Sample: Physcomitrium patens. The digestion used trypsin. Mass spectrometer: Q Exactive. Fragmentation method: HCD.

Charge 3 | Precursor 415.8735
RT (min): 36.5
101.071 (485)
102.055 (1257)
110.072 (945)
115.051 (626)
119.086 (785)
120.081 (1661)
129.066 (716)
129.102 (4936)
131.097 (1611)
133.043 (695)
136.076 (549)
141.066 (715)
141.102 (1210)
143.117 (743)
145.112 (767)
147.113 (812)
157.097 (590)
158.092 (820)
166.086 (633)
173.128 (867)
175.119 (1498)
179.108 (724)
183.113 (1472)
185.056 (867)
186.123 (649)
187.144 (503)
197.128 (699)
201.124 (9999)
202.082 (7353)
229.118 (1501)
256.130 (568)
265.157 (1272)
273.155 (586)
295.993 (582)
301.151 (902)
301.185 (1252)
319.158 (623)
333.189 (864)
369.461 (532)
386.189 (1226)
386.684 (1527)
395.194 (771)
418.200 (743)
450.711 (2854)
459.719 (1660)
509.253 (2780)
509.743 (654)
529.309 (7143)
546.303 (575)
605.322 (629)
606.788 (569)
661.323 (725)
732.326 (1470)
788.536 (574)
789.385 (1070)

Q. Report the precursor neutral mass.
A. The m/z less the proton mass (1.00728), all multiplied by 3, is 1244.599 Da.

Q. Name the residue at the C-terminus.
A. Arginine, written R.

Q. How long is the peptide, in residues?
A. Its length is 10 residues.

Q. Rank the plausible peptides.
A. DLVEQDKNER
Chance of being right: 99%

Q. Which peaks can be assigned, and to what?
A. imm(Q) (101.071), imm(E) (102.055), y1-NH3 (158.092), y1 (175.119), a2 (201.124), b2 (229.118), y6-H2O++ (386.189), y6-NH3++ (386.684), y6++ (395.194), y3 (418.200), y7-H2O++ (450.711), y7++ (459.719), y8++ (509.253), y4 (546.303), y5 (661.323), y6 (789.385)

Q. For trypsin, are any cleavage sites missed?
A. Yes: after K7 (1 in all).

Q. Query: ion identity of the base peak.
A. The signal at m/z 201.124 is annotated a2: the first 2 residues (DL), charge 1+, minus CO.

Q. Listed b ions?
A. b2.

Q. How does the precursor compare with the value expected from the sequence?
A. The deviation from the calculated m/z of 415.8738 is -0.8 ppm.